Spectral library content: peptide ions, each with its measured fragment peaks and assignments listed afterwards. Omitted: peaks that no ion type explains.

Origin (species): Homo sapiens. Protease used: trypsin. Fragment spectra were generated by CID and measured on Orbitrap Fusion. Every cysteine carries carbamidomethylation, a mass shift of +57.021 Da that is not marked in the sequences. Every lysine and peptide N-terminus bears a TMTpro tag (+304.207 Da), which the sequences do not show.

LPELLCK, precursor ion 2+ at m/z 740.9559
418.310 (58) <b1>
451.312 (10) <y1>
644.372 (8) <b3>
724.445 (14) <y3>
757.498 (5) <b4>
837.518 (9) <y4>
870.567 (10) <b5>
1030.605 (5) <b6>
1063.617 (100) <y6>
1064.603 (39) <y6 iso1>
Estimated probability: 98%